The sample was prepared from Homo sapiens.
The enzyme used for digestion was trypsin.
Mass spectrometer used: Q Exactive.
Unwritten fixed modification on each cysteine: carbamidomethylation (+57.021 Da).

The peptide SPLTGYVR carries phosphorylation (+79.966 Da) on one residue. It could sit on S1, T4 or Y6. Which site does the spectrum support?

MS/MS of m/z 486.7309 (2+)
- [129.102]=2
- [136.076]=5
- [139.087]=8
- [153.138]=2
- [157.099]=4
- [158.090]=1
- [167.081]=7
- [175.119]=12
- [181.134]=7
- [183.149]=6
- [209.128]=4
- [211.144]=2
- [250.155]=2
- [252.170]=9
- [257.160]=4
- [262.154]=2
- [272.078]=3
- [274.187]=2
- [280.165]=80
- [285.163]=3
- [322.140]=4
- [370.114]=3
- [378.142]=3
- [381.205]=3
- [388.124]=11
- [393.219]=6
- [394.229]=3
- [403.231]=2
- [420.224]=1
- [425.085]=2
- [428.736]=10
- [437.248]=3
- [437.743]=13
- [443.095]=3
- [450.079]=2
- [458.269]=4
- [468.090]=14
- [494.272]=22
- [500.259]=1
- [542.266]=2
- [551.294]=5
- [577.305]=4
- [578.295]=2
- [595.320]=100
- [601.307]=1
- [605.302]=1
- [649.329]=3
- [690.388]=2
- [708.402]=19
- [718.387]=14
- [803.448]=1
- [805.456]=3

The assignment to S1 agrees with b3 at 378.142, y5 at 595.320 and y6 at 708.402, while the assignment to T4 does not. y4 at 494.272, y5 at 595.320 and y6 at 708.402 will fit S1 but will not fit Y6. The modification resides on S1; written in full, S[Phospho]PLTGYVR.

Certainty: 0.99
Peak annotations:
m/z 595.320: y5
m/z 280.165: b3-H3PO4
m/z 494.272: y4
m/z 708.402: y6
m/z 437.743: p-H3PO4++
m/z 175.119: y1
m/z 167.081: b2-H3PO4
m/z 183.149: int(PL-CO)
m/z 136.076: Y immonium
m/z 577.305: y5-H2O
m/z 257.160: y2-NH3
m/z 322.140: int(TGY)
m/z 394.229: y7-H2O++
m/z 378.142: b3
m/z 805.456: y7
m/z 437.248: y3
m/z 403.231: y7++
m/z 274.187: y2
m/z 578.295: y5-NH3
m/z 690.388: y6-H2O
m/z 211.144: int(PL)
m/z 158.090: y1-NH3
m/z 420.224: y3-NH3